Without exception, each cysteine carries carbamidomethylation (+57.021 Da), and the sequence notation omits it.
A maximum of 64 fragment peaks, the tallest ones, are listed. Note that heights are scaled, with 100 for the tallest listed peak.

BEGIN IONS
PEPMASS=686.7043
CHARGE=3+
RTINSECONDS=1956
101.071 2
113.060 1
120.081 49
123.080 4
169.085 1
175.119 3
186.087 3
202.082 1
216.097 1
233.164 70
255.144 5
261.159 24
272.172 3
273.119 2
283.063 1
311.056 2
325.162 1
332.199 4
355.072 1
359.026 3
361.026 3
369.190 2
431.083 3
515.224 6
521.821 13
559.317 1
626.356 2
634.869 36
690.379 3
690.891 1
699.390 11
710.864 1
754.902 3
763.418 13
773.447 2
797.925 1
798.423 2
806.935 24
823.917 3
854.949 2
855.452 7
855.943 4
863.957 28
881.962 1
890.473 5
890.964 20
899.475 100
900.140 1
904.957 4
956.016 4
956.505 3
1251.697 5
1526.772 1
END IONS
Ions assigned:
- 175.119: y1
- 272.172: y2
- 559.317: y5
- 773.447: y7
- 521.821: y9++
- 634.869: y11++
- 699.390: y12++
- 763.418: y13++
- 806.935: y14++
- 863.957: y15++
- 899.475: y16++
- 956.016: y17++
- 261.159: b2
- 332.199: b3
- 255.144: y2-NH3
- 1251.697: y11-NH3
- 626.356: y11-NH3++
- 690.379: y12-H2O++
- 754.902: y13-NH3++
- 797.925: y14-H2O++
- 798.423: y14-NH3++
- 854.949: y15-H2O++
- 890.473: y16-H2O++
- 890.964: y16-NH3++
- 233.164: a2
- 186.087: int(AN)
- 202.082: int(NS)
- 216.097: int(SQ)
- 273.119: int(ANS)
- 101.071: Q immonium
- 120.081: F immonium
Proposed sequence: FIANSQEPEIRLTSSLPR
Confidence in the match: 99%
Precursor error: +0.3 ppm
Share of listed intensity explained: 89%
Bond coverage: 12 of 17
Protein match: Protein MENT (MENT, Q9BUN1)
Taxon: Homo sapiens
Order taken from the database: P8-E9, I10-R11, L12-T13, S14-L16

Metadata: The sample is from Homo sapiens. The protease here was trypsin. Fragmentation by HCD.